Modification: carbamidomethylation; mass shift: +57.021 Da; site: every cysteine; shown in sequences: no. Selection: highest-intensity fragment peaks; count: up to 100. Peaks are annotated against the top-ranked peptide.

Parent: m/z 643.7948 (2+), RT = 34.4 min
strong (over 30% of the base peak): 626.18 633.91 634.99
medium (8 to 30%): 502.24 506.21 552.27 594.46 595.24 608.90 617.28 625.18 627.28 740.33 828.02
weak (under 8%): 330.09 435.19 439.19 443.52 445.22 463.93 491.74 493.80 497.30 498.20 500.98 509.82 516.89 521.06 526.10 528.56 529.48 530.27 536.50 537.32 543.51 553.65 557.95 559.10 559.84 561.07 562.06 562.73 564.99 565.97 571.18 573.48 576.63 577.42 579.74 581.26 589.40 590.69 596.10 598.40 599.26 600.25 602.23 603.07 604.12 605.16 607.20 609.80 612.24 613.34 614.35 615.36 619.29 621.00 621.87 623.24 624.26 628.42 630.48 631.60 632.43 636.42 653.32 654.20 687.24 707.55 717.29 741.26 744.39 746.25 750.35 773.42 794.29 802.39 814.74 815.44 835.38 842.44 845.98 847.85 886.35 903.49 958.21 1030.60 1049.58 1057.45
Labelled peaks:
ion	m/z
y3 +CQK	435.19
y4 +A	506.21
y5 +F	653.32
y6 +S	740.33
y7 +Y	903.49
y9 +GP	1057.45
b6-NH3	617.28
b8-NH3	835.38
p-H2O++	634.99
y5 13C	654.20
y6 13C	741.26
Suggested sequence: QTGPYSFACQK [confident]
Mods: only the fixed ones
Formula: C56H83N15O18S
Theoretical neutral mass: 1285.5761 Da
Error: -0.8 ppm
Explained intensity: 25%
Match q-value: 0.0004

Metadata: Proteins were digested with trypsin. Fragment ions were generated by CID. Fragment m/z values are accurate only to about 0.5.